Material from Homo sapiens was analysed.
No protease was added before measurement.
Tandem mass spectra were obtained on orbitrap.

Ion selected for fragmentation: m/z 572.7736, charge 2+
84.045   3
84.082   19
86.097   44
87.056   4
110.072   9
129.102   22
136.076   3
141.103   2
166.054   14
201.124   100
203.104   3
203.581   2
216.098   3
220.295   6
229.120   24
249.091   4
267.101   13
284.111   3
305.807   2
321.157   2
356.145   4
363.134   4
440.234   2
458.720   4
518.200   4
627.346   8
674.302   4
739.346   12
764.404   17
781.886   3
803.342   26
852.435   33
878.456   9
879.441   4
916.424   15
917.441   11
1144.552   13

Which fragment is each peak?
166.054 -> y1 +M[+15.9949], 267.101 -> y2 +T, 518.200 -> y4 +HN, 674.302 -> y5 +R, 803.342 -> y6 +E, 916.424 -> y7 +I, 458.720 -> y7++, 229.120 -> b2 +DI, 627.346 -> b5 +IER, 764.404 -> b6 +H, 878.456 -> b7 +N, 203.104 -> y2-CH4SO, 249.091 -> y2-H2O, 363.134 -> y3-H2O, 739.346 -> y6-CH4SO, 852.435 -> y7-CH4SO, 201.124 -> a2, 216.098 -> int NT, 84.045 -> immonium E-H2O, 86.097 -> immonium L/I, 87.056 -> immonium N, 110.072 -> immonium H

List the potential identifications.
DIIERHNTM[+15.9949] (confident)

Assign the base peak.
m/z 201.124 is due to a2, that is, the first 2 residues (DI), charge 1+, minus CO.

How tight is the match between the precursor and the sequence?
The error is -1.4 ppm relative to the theoretical m/z of 572.7744.

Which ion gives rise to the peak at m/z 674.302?
m/z 674.302 is assigned as y5, that is, the last 5 residues (RHNTM), charge 1+.